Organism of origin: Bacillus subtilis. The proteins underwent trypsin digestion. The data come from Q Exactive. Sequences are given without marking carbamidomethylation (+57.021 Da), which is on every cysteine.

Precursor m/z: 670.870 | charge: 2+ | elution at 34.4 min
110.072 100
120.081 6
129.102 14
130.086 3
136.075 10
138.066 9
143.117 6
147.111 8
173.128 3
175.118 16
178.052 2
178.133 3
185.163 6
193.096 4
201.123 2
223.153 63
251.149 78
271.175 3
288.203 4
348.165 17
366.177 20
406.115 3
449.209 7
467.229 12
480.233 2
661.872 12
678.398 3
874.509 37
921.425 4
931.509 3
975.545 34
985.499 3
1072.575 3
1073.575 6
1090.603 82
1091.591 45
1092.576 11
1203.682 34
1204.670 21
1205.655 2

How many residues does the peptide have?
Residue count: 11.

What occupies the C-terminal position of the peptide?
Arginine, i.e. R.

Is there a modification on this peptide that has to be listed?
Modifications to report: none.

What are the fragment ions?
175.118 y1+ +R, 288.203 y2+ +I, 678.398 y5+ +QYV, 874.509 y7+ +PV, 975.545 y8+ +T, 1090.603 y9+ +D, 1203.682 y10+ +L, 251.149 b2+ +HL, 366.177 b3+ +D, 467.229 b4+ +T, 271.175 y2-NH3+, 1072.575 y9-H2O+, 1073.575 y9-NH3+, 348.165 b3-H2O+, 449.209 b4-H2O+, 223.153 a2+, 661.872 p-H2O++, 110.072 imm(H), 136.075 imm(Y)

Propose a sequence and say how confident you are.
HLDTPVQYVIR
Confidence: firm, 99%

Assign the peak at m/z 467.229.
The peak at m/z 467.229 is b4+: the first 4 residues (HLDT), charge 1+.